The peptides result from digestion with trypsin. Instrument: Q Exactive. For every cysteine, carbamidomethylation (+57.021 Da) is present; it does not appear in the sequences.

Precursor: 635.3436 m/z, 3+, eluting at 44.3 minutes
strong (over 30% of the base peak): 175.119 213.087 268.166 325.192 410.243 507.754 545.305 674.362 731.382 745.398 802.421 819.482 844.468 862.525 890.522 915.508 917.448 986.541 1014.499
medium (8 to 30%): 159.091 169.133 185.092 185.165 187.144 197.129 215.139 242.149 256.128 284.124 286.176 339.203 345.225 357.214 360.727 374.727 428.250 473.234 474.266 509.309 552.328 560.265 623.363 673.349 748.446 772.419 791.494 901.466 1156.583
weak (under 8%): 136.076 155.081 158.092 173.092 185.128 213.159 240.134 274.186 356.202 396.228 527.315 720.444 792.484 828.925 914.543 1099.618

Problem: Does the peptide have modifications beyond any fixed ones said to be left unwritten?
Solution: No.

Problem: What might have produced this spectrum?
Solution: GAARPVPVAAPDAWAEAVR
Posterior probability: 0.99
Competing matches: none found

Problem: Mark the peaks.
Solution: 175.119 -> y1; 274.186 -> y2; 345.225 -> y3; 474.266 -> y4; 545.305 -> y5; 731.382 -> y6; 802.421 -> y7; 917.448 -> y8; 1014.499 -> y9; 507.754 -> y9++; 1156.583 -> y11; 356.202 -> b4; 552.328 -> b6; 325.192 -> b7++; 748.446 -> b8; 374.727 -> b8++; 819.482 -> b9; 410.243 -> b9++; 890.522 -> b10; 158.092 -> y1-NH3; 791.494 -> a9; 862.525 -> a10; 169.133 -> internal-PV-CO; 185.092 -> internal-PD-CO; 197.129 -> internal-PV; 213.087 -> internal-PD; 240.134 -> internal-AAP; 242.149 -> internal-VAA; 268.166 -> internal-PVA; 284.124 -> internal-APD; 339.203 -> internal-PVAA; 159.091 -> Imm-W

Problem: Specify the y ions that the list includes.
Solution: y1, y2, y3, y4, y5, y6, y7, y8, y9 and y11.

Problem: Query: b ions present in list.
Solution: b4, b6, b7, b8, b9 and b10.

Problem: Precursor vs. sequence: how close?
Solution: Theoretical m/z 635.3428; mass error +1.3 ppm.